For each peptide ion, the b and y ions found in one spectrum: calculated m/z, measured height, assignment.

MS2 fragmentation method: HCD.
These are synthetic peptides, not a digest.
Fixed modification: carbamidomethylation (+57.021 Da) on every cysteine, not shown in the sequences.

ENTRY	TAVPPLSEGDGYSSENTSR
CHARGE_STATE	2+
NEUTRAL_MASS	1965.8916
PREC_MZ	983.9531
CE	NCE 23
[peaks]
173.092=0.014 b2; 175.119=0.001 y1; 272.160=0.021 b3
369.213=0.010 b4; 477.242=0.001 y4; 579.350=0.010 b6
666.382=0.008 b7; 693.316=0.006 y6; 780.348=0.008 y7
795.425=0.008 b8; 799.850=0.002 y15++; 848.376=1.000 y16++
852.446=0.002 b9; 897.911=0.063 y17++; 943.412=0.002 y8
967.473=0.004 b10; 1000.433=0.012 y9; 1115.460=0.001 y10
1172.481=0.011 y11; 1187.558=0.004 b12; 1274.590=0.002 b13
1301.524=0.009 y12; 1388.556=0.013 y13; 1598.693=0.010 y15
1695.746=0.012 y16

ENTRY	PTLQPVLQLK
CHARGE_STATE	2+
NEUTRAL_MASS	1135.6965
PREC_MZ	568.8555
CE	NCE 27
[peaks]
147.113=0.075 y1; 199.108=0.417 b2; 260.197=0.085 y2
312.192=0.167 b3; 349.234=0.026 y6++; 388.255=0.066 y3
413.263=0.025 y7++; 440.250=0.451 b4; 469.805=0.018 y8++
501.340=0.075 y4; 520.329=0.015 y9++; 537.303=0.013 b5
600.408=0.023 y5; 636.372=0.035 b6; 697.461=1.000 y6
749.456=0.027 b7; 825.519=0.138 y7; 877.514=0.039 b8
938.603=0.250 y8; 990.598=0.017 b9; 1039.651=0.124 y9

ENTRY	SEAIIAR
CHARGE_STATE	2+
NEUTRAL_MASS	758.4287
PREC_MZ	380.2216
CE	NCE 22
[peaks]
175.119=0.065 y1; 217.082=0.433 b2; 236.666=0.007 y4++
246.156=0.066 y2; 272.184=0.009 y5++; 288.119=0.184 b3
359.240=0.267 y3; 401.203=0.028 b4; 472.324=0.251 y4
514.287=0.003 b5; 543.361=1.000 y5; 672.404=0.022 y6

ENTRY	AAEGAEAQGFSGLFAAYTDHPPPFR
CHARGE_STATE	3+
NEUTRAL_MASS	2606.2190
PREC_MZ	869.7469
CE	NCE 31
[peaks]
143.081=0.256 b2; 175.119=0.087 y1; 272.124=0.169 b3
307.176=0.023 y5++; 329.146=0.315 b4; 375.706=0.017 y6++
400.183=0.205 b5; 419.240=0.062 y3; 483.743=0.016 y8++
516.293=0.253 y4; 529.225=0.173 b6; 565.275=0.031 y9++
600.262=0.101 b7; 600.793=0.041 y10++; 613.346=1.000 y5
636.312=0.042 y11++; 709.846=0.097 y12++; 728.321=0.049 b8
750.405=0.267 y6; 766.388=0.035 y13++; 785.342=0.021 b9
794.899=0.090 y14++; 838.415=0.161 y15++; 865.432=0.045 y7
911.949=0.091 y16++; 940.460=0.294 y17++; 966.479=0.111 y8
1004.489=0.116 y18++; 1040.008=0.113 y19++; 1104.529=0.098 y20++
1129.542=0.135 y9; 1168.558=0.028 y22++; 1200.580=0.134 y10
1268.598=0.060 y24++; 1271.617=0.138 y11; 1418.685=0.110 y12
1588.791=0.026 y14; 1675.823=0.027 y15

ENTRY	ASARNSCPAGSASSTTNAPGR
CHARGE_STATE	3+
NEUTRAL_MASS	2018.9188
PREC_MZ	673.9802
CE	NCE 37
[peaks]
159.076=0.105 b2; 175.119=0.117 y1; 232.140=0.029 y2
294.148=0.045 b6++; 329.193=0.550 y3; 374.164=0.102 b7++
386.215=0.045 b4; 400.230=0.254 y4; 422.690=0.139 b8++
458.209=0.084 b9++; 486.719=0.064 b10++; 500.258=0.068 b5
514.273=0.378 y5; 530.235=0.045 b11++; 565.754=0.018 b12++
587.290=0.172 b6; 615.321=0.508 y6; 637.310=0.015 y14++
716.369=0.434 y7; 747.320=1.000 b7; 803.401=0.508 y8
844.373=0.034 b8; 890.433=0.827 y9; 915.410=0.208 b9
961.470=0.280 y10; 972.432=0.161 b10; 1048.502=0.126 y11
1059.464=0.089 b11; 1105.523=0.366 y12; 1130.501=0.042 b12
1176.560=0.088 y13; 1217.533=0.013 b13; 1273.613=0.033 y14
1304.565=0.013 b14

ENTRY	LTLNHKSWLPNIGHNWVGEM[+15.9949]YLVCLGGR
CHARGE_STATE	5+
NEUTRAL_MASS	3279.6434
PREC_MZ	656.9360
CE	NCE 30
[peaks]
175.119=0.059 y1; 201.627=0.015 y4++; 215.139=0.063 b2
232.140=0.035 y2; 281.642=0.126 y5++; 289.162=0.323 y3
290.166=0.043 b5++; 331.176=0.073 y6++; 387.718=0.018 y7++
402.246=0.298 y4; 469.250=0.014 y8++; 490.769=0.014 b8++
542.768=0.015 y9++; 547.311=0.145 b9++; 562.277=1.000 y5
575.978=0.042 b15+++; 579.325=0.018 b5; 638.004=0.141 b16+++
652.859=0.045 b11++; 661.345=0.976 y6; 671.027=0.115 b17+++
690.034=0.080 b18+++; 707.420=0.014 b6; 709.401=0.014 b12++
733.048=0.341 b19+++; 774.429=0.139 y7; 782.060=0.383 b20+++
836.414=0.064 b21+++; 863.463=0.060 b15++; 937.492=0.065 y8
956.502=0.053 b16++; 1006.037=0.143 b17++; 1034.547=0.059 b18++
1093.615=0.064 b9; 1099.069=0.120 b19++; 1172.586=0.133 b20++
1254.118=0.048 b21++

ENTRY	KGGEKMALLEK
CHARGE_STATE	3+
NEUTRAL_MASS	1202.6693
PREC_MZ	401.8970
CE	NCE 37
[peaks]
147.113=1.000 y1; 186.124=0.053 b2; 276.155=0.684 y2
316.165=0.353 b6++; 372.188=0.306 b4; 389.239=0.505 y3
500.283=0.300 b5; 502.324=0.278 y4; 538.294=0.037 y10++
573.361=0.412 y5; 631.323=0.037 b6; 702.360=0.060 b7
704.401=0.180 y6; 815.444=0.036 b8

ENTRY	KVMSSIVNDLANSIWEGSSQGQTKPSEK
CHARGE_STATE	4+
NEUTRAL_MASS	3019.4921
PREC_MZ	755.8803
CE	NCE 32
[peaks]
147.113=0.245 y1; 228.171=0.065 b2; 276.155=0.081 y2
359.211=0.109 b3; 363.187=0.088 y3; 460.240=0.882 y4
487.752=0.253 b9++; 533.275=0.171 b5; 544.294=0.055 b10++
588.335=0.156 y5; 588.796=0.062 y11++; 617.307=0.518 y12++
646.359=0.598 b6; 680.350=0.187 b13++; 681.828=0.424 y13++
689.383=0.222 y6; 745.428=0.394 b7; 774.868=1.000 y14++
817.441=0.070 y7; 831.410=0.261 y15++; 859.471=0.115 b8
874.463=0.280 y8; 874.926=0.206 y16++; 931.948=0.289 y17++
967.466=0.319 y18++; 974.498=0.628 b9; 1087.582=0.114 b10
1089.553=0.212 y10; 1158.619=0.164 b11; 1176.585=0.081 y11
1233.607=0.252 y12; 1362.650=0.170 y13; 1548.729=0.077 y14

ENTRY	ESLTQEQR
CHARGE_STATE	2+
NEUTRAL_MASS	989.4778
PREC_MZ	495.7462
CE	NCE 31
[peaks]
175.119=0.130 y1; 217.082=0.137 b2; 280.643=0.041 y4++
303.178=0.233 y2; 330.166=0.026 b3; 331.167=0.148 y5++
387.709=0.041 y6++; 431.214=0.014 b4; 432.220=0.534 y3
560.279=0.731 y4; 661.326=1.000 y5; 774.410=0.242 y6
861.442=0.070 y7